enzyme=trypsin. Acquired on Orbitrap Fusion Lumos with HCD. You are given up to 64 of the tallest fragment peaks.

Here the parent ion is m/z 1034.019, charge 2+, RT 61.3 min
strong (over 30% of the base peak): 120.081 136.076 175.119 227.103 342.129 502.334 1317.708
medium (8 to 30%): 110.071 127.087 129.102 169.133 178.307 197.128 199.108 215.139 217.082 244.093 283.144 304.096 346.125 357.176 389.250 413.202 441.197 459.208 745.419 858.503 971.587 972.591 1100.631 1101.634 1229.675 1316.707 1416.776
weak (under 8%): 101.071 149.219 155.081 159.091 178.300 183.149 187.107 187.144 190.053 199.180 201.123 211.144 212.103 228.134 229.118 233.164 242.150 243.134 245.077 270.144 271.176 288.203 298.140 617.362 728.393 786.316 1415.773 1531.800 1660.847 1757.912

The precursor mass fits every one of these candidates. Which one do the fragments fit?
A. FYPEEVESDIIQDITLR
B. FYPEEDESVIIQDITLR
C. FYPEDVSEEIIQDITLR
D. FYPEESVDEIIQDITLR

Option C. Number of matched b and y ions: 8 for A, 8 for B, 12 for C and 9 for D.

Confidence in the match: 0.99
Assigned peaks:
  175.12 y1 +R
  288.20 y2 +L
  389.25 y3 +T
  502.33 y4 +I
  617.36 y5 +D
  745.42 y6 +Q
  858.50 y7 +I
  971.59 y8 +I
  1100.63 y9 +E
  1229.68 y10 +E
  1316.71 y11 +S
  1415.77 y12 +V
  271.18 y2-NH3
  728.39 y6-NH3
  283.14 a2
  342.13 internal PED
  346.13 internal SEE
  357.18 internal IQD
  441.20 internal PEDV
  459.21 internal SEEI
  101.07 imm Q
  120.08 imm F
  136.08 imm Y
  972.59 y8 13C
  1101.63 y9 13C
  1317.71 y11 13C